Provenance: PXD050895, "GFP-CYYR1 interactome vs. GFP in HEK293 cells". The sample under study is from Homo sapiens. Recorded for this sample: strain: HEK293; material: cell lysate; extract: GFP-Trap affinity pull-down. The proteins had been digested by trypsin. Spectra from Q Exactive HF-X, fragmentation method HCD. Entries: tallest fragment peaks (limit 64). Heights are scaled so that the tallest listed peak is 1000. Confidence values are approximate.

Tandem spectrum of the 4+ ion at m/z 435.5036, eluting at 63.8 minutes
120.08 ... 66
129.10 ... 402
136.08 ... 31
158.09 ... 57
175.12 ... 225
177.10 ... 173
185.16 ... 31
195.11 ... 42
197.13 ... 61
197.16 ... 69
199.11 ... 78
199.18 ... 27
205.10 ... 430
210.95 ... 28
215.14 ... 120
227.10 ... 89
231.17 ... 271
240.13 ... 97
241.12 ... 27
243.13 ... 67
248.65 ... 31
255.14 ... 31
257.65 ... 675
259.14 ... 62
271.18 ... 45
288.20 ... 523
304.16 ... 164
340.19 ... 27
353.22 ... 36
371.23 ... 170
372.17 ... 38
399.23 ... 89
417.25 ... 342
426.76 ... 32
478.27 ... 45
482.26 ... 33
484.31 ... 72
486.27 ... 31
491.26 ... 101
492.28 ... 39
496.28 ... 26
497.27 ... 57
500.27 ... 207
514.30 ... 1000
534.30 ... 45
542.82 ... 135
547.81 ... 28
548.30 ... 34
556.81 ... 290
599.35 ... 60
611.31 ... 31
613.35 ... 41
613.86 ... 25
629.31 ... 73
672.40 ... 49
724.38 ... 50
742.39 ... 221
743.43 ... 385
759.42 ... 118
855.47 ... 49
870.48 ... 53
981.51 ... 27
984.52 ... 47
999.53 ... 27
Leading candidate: KEIEELKELLPEIR
Probability: 99%
Mods: none; Monoisotopic mass: 1737.9877 Da; Intensity explained: 63%; Bond coverage: 11 of 13; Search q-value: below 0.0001; Species: Homo sapiens; Measured neutral mass: 1737.985 Da
Fragment assignments: 175.12 y1, 288.20 y2, 417.25 y3, 514.30 y4, 257.65 y4++, 371.23 b3, 500.27 b4, 629.31 b5, 742.39 b6, 870.48 b7, 999.53 b8, 556.81 b9++, 613.35 b10++, 158.09 y1-NH3, 271.18 y2-NH3, 399.23 y3-H2O, 496.28 y4-H2O, 497.27 y4-NH3, 248.65 y4-H2O++, 240.13 b2-H2O, 241.12 b2-NH3, 353.22 b3-H2O, 482.26 b4-H2O, 611.31 b5-H2O, 724.38 b6-H2O, 981.51 b8-H2O, 491.26 b8-H2O++, 547.81 b9-H2O++, 548.30 b9-NH3++, 199.11 int PE-CO, 215.14 int EI-CO, 227.10 int PE, 243.13 int EI, 340.19 int LPE, 372.17 int EIE, 484.31 int LKEL